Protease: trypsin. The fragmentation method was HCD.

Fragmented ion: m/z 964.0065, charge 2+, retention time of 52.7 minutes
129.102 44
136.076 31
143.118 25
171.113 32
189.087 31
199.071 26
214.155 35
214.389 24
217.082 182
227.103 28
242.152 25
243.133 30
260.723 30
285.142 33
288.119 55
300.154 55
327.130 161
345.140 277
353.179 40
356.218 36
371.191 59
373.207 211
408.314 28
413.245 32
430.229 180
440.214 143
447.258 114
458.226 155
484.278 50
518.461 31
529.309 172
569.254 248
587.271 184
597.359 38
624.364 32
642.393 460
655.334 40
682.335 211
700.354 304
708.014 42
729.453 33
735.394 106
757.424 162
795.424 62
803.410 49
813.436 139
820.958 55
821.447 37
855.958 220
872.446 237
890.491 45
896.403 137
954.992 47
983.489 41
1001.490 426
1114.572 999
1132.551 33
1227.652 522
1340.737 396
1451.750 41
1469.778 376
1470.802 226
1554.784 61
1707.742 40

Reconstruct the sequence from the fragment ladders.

A precursor at m/z 964.0065 with charge 2+ means a neutral mass of 1925.998 Da.

y series | from C-terminus | start H2O + H+ (19.018):
y? 373.207: +354.189 = an open gap
y? 529.309: +156.102 = R
y? 642.393: +113.084 = L/I
y? 757.424: +115.031 = D
y? 872.446: +115.022 = D
y? 1001.490: +129.044 = E
y? 1114.572: +113.082 = L/I
y? 1227.652: +113.080 = L/I
y? 1340.737: +113.085 = L/I
y? 1469.778: +129.041 = E
From the final y ion to the whole peptide (MH+): 457.23 = an open gap

Take a proton (1.007) as the start and read the b series from the N-terminus:
b2 217.082: +216.075 = maybe D + T, or E + S; order not shown
b3 288.119: +71.037 = A
b4 345.140: +57.021 = G
b5 458.226: +113.086 = L/I
b6 587.271: +129.045 = E
b7 700.354: +113.083 = L/I
b8 813.436: +113.082 = L/I
b? 1554.784: +741.348 = an open gap
Mass difference, last b ion to MH+ minus H2O: 354.21 = an open gap

These steps get as far as [216.075]AGLELLLEDDLR[354.189], leaving the gaps open. Any L could be I.

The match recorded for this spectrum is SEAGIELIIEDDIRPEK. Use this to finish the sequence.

- SE: calculated 216.075, observed 216.075
- PEK: calculated 354.190, observed 354.189
Whole peptide: calculated 1925.995 Da, measured 1925.998.

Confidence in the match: high, 99%
What each peak is:
y3 373.207
y4 529.309
y5 642.393
y6 757.424
y7 872.446
y8 1001.490
y9 1114.572
y10 1227.652
y11 1340.737
y12 1469.778
y12++ 735.394
y15++ 855.958
b2 217.082
b3 288.119
b4 345.140
b5 458.226
b6 587.271
b7 700.354
b8 813.436
b14 1554.784
y1-H2O 129.102
y8-H2O 983.489
y12-H2O 1451.750
b2-H2O 199.071
b4-H2O 327.130
b5-H2O 440.214
b6-H2O 569.254
b7-H2O 682.335
b8-H2O 795.424
a2 189.087
a5 430.229
parent-H2O++ 954.992
internal-GI-CO 143.118
internal-GI 171.113
internal-PE 227.103
internal-AGI 242.152
internal-IE 243.133
internal-GIE 300.154
internal-IEL 356.218
internal-EAGI 371.191